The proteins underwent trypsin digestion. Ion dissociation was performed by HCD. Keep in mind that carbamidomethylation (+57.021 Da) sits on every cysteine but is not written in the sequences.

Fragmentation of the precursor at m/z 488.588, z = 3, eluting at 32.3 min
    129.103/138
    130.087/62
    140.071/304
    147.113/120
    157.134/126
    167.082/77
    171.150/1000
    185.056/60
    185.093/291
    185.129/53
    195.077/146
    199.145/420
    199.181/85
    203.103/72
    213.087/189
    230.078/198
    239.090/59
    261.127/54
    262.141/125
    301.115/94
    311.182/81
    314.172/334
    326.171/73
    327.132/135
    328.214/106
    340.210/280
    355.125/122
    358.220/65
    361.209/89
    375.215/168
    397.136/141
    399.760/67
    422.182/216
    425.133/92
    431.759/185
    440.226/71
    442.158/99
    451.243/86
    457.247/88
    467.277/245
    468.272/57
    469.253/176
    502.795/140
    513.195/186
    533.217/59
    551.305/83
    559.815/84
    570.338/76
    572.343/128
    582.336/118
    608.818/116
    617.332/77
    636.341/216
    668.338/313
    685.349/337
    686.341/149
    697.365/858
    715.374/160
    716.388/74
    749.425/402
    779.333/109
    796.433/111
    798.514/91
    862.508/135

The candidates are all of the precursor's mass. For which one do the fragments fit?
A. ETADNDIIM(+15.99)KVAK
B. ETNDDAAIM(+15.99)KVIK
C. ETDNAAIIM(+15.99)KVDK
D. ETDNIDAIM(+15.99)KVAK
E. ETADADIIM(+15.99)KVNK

C
Compare the matched b and y ions: 3 for A, 3 for B, 12 for C, 4 for D and 2 for E.

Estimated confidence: confident, 99%
Peak identities: {"147.113": "y1+", "262.141": "y2+", "361.209": "y3+", "636.341": "y5+", "749.425": "y6+", "375.215": "y6++", "862.508": "y7+", "431.759": "y7++", "467.277": "y8++", "502.795": "y9++", "559.815": "y10++", "617.332": "y11++", "129.103": "y1-H2O+", "130.087": "y1-NH3+", "572.343": "y5-CH4SO+", "798.514": "y7-CH4SO+", "399.760": "y7-CH4SO++", "551.305": "y10-NH3++", "608.818": "y11-NH3++", "213.087": "b2-H2O+", "442.158": "b4-H2O+", "513.195": "b5-H2O+", "203.103": "a2+", "301.115": "int. DNA"}